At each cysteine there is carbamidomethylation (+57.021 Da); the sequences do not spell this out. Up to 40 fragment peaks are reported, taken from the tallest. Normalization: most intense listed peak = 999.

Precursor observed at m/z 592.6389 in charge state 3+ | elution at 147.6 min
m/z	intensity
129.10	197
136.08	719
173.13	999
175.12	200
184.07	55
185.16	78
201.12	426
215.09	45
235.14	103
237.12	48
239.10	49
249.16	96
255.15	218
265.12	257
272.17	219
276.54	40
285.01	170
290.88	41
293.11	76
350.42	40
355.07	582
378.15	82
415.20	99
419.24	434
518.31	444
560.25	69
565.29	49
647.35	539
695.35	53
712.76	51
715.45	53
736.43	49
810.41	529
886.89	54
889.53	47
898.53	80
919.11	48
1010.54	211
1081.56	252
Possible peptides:
- SIMTYVASLYEVFPR, probability 99%
Mods: none
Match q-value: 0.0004
Protein's organism: Nematostella vectensis
Fragment matches: [(136.08, "Imm-Y"), (173.13, "a2"), (175.12, "y1"), (201.12, "b2"), (237.12, "TY-CO internal"), (255.15, "y2-NH3"), (265.12, "TY internal"), (272.17, "y2"), (293.11, "YE internal"), (415.20, "b4-H2O"), (419.24, "y3"), (518.31, "y4"), (647.35, "y5"), (695.35, "b6"), (810.41, "y6"), (1010.54, "y8"), (1081.56, "y9")]

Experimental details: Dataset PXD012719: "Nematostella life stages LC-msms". Sample: Nematostella vectensis. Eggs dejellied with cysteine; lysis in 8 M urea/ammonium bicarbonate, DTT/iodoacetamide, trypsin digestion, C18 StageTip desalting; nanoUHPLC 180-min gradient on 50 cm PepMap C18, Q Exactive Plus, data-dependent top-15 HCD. Proteins were proteolysed with trypsin. Fragmentation method: HCD.